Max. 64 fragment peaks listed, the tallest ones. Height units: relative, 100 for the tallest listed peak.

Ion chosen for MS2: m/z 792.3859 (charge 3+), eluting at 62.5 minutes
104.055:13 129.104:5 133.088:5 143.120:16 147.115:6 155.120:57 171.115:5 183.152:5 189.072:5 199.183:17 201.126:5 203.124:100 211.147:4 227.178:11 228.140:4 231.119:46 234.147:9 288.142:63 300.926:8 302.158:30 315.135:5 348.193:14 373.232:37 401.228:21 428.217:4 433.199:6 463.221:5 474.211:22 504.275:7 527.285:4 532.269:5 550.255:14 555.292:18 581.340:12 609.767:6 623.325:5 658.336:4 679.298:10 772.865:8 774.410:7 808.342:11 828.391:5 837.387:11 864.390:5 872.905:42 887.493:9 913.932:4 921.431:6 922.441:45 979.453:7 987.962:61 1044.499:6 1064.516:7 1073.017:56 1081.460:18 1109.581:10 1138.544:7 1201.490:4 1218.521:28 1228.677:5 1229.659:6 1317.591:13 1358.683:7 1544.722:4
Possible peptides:
- VMGIMVAENLVHC[Carbamidomethyl]IEESDNSK (0.99)
PTMs: carbamidomethylation on C13; Chemical formula: C98H163N27O35S3; Calculated monoisotopic mass: 2374.0967 Da; Intensity explained: 76%; Bond coverage: 19 of 20; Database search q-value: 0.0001; Observed mass: 2374.136 Da; Order not shown by the fragments: N9-L10
Identified fragments: a2 at 203.124; b3 at 288.142; y17 2+ at 987.962; y19 2+ at 1073.017; b2 at 231.119; y16 2+ at 922.441; y15 2+ at 872.905; a4 at 373.232; int. MGI at 302.158; y10 at 1218.521; b4 at 401.228; y9 at 1081.460; int. GI-CO at 143.120; y3 at 348.193; y5 at 550.255; y11 at 1317.591; M immonium at 104.055; y14 2+ at 837.387; y7 at 808.342; y6 at 679.298; y2 at 234.147; y13 2+ at 772.865; y20 2+ at 1138.544; a5 at 504.275; y17-NH3 2+ at 979.453; y1 at 147.115; y18 2+ at 1044.499; y8 at 921.431; y10 2+ at 609.767; int. MGIM at 433.199; b5 at 532.269; y1-H2O at 129.104; int. MG at 189.072; int. GI at 171.115; y4 at 463.221; y15-NH3 2+ at 864.390; int. AEN at 315.135; int. AENL at 428.217; y13 at 1544.722; y16-NH3 2+ at 913.932; y10-NH3 at 1201.490

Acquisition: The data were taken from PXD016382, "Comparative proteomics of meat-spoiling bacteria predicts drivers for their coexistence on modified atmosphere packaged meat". Sample conditions: material: bacterial cells; medium: meat simulation medium; time: exponential growth phase. Peptides were generated by digestion with trypsin. These are HCD spectra acquired on Q Exactive HF-X.